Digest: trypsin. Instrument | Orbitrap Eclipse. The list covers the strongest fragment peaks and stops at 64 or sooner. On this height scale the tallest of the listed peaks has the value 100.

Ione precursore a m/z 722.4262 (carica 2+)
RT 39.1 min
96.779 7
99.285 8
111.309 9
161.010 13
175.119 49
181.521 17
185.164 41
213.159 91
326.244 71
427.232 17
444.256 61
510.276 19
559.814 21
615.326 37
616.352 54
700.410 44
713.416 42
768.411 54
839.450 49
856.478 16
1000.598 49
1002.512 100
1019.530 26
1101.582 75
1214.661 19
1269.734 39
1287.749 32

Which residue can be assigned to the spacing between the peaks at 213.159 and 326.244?
Gap: 113.085 | Match: leucine or isoleucine (L/I) | Residue mass: 113.084

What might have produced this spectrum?
VLIVYAGQRPATR
Estimated probability: 0.99

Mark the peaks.
| m/z | ion |
|---|---|
| 1002.512 | y9-NH3 |
| 213.159 | b2 |
| 1101.582 | y10-NH3 |
| 326.244 | b3 |
| 444.256 | y4 |
| 768.411 | y7-NH3 |
| 616.352 | y11++ |
| 839.450 | y8-NH3 |
| 175.119 | y1 |
| 1000.598 | b9 |
| 713.416 | parent-H2O++ |
| 185.164 | a2 |
| 1269.734 | b12 |
| 1019.530 | y9 |
| 559.814 | y10++ |
| 1214.661 | y11-NH3 |
| 510.276 | y9++ |
| 427.232 | y4-NH3 |
| 856.478 | y8 |

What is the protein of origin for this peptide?
Uncharacterized protein (TGME49_309600, A0A125YR84), residues 698 to 710.

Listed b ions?
b2, b3, b9 and b12.